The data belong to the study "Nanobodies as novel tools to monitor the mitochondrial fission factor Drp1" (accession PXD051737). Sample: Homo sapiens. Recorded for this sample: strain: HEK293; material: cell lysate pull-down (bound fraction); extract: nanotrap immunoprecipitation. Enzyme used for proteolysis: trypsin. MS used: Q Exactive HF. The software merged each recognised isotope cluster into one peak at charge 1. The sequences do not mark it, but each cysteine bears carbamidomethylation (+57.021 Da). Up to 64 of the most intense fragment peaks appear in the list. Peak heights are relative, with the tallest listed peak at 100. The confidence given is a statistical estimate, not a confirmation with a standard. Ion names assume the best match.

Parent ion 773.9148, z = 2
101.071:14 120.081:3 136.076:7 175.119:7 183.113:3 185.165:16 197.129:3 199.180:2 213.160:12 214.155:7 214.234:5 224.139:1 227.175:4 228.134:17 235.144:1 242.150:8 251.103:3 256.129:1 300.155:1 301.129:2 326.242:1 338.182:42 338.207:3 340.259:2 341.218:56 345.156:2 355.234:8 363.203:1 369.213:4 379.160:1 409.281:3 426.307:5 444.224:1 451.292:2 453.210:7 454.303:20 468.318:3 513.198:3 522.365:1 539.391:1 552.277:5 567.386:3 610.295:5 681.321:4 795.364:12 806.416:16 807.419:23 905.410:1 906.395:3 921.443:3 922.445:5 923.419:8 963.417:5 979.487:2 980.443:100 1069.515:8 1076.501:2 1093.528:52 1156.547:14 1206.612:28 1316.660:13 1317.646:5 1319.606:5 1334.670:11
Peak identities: 175.119: y1+, 338.182: y2+, 453.210: y3+, 552.277: y4+, 681.321: y5+, 795.364: y6+, 923.419: y7+, 980.443: y8+, 1093.528: y9+, 1206.612: y10+, 1334.670: y11+, 213.160: b2+, 341.218: b3+, 454.303: b4+, 567.386: b5+, 905.410: y7-H2O+, 906.395: y7-NH3+, 963.417: y8-NH3+, 1076.501: y9-NH3+, 1316.660: y11-H2O+, 1317.646: y11-NH3+, 185.165: a2+, 426.307: a4+, 539.391: a5+, 199.180: LL-CO internal, 214.155: QL-CO internal, 227.175: LL internal, 228.134: VQ internal, 242.150: QL internal, 355.234: QLL internal, 101.071: imm(Q), 136.076: imm(Y)
ID: IVQLLGQNEVDYR (very strong, 99%)
Modifications: none; Elemental formula: C68H111N19O22; Calculated monoisotopic mass: 1545.8151 Da; Precursor error: -0.0 ppm; Explained intensity: 78%; Backbone bonds with an ion: 11 of 12; Source protein: Uridine-cytidine kinase 2 (UCK2, Q9BZX2); Observed mass: 1545.815 Da